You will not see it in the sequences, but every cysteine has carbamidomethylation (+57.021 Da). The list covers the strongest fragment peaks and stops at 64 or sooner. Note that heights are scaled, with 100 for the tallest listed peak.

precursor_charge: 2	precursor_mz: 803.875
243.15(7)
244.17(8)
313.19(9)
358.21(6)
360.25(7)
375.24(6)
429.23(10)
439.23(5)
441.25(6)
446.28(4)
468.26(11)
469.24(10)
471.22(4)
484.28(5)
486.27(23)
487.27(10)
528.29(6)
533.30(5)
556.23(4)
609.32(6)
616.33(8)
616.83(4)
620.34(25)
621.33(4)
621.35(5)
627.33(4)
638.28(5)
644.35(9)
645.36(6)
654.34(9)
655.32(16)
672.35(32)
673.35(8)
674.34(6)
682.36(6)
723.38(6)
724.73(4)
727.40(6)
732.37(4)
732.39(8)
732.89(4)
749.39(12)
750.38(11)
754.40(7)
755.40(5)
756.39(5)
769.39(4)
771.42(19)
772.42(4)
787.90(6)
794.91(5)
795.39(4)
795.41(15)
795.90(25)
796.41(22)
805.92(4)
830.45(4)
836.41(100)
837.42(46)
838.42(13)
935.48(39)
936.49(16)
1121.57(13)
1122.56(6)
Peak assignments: 446.28 -> y4 | 533.30 -> y5 | 620.34 -> y6 | 749.39 -> y7 | 375.24 -> y7++ | 836.41 -> y8 | 935.48 -> y9 | 1121.57 -> y10 | 682.36 -> y12++ | 244.17 -> b3 | 358.21 -> b4 | 486.27 -> b5 | 672.35 -> b6 | 771.42 -> b7 | 429.23 -> y4-NH3 | 732.37 -> y7-NH3 | 468.26 -> b5-H2O | 654.34 -> b6-H2O | 655.32 -> b6-NH3 | 754.40 -> b7-NH3 | 644.35 -> a6 | 830.45 -> a8 | 794.91 -> precursor-H2O++ | 621.33 -> y6 M+1 | 673.35 -> b6 M+1 | 772.42 -> b7 M+1 | 837.42 -> y8 M+1 | 936.49 -> y9 M+1 | 1122.56 -> y10 M+1
Interpretation: GSVNQWVSESSSSPR - confident
PTMs: none
Explained intensity: 64%
Cleavages seen: 9 of 14
From protein: Protein PET10 (PET10, P36139)
Taxon: Saccharomyces cerevisiae
Precursor neutral mass: 1605.735 Da
Cleavage: one end was not made by the enzyme

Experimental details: Sampled organism(s): Saccharomyces cerevisiae. Proteins were digested with trypsin. Low-resolution MS/MS; allow 0.5 m/z on fragment masses.